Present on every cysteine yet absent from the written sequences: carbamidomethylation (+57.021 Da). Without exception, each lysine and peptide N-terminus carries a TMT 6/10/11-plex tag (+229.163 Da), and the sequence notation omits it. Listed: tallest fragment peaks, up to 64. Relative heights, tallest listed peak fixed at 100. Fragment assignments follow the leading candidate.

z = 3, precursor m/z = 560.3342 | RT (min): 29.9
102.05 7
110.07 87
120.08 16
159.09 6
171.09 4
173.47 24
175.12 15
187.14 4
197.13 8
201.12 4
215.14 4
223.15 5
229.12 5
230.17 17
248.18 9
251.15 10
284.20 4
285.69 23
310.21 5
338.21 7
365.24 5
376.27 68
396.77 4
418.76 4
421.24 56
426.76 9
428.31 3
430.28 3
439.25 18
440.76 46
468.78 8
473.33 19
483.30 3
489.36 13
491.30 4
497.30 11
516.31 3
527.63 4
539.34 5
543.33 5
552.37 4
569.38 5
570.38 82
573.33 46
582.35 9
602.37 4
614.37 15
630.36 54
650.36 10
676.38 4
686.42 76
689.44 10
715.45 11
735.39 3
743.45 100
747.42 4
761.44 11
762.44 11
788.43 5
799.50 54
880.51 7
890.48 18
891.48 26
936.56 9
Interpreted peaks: 175.12 [y1 +R] | 516.31 [y4 +IVE] | 573.33 [y5 +G] | 686.42 [y6 +L] | 799.50 [y7 +L] | 936.56 [y8 +H] | 468.78 [y8^2] | 430.28 [b2 +TV] | 630.36 [b4 +EA] | 743.45 [b5 +L] | 880.51 [b6 +H] | 440.76 [b6^2] | 497.30 [b7^2 +L] | 582.35 [b9^2 +LG] | 602.37 [a4] | 715.45 [a5] | 201.12 [int(VE-CO)] | 223.15 [int(LH-CO)] | 229.12 [int(VE)] | 251.15 [int(LH)] | 284.20 [int(LLG)] | 102.05 [E immonium] | 110.07 [H immonium] | 230.17 [cleaved tag]
Call: TVEALHLLGIVER [0.90]
Molecular formula: C73[13C]4H132N19[15N]O21
Error: -10.3 ppm
Matched intensity: 52%
Backbone bonds with an ion: 8 of 12
Source protein: Putative mRNA decapping protein (CTHT_0038110, G0S8A3)
Organism: Chaetomium thermophilum
Neutral mass: 1677.981 Da

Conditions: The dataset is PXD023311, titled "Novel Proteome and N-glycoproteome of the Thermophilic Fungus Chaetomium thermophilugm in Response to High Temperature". Biological source: Thermochaetoides thermophila. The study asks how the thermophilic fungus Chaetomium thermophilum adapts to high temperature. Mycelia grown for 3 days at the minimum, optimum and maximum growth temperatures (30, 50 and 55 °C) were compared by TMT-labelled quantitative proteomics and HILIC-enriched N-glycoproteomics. Sample conditions: strain: CGMCC 3.17990; material: mycelium; medium: CCM medium; time: 3 days growth; temperature: 30, 50 and 55 °C mixed in one TMT set; fraction: 14. Digestion protease: trypsin. Instrument: Q Exactive Plus (fragmentation by HCD).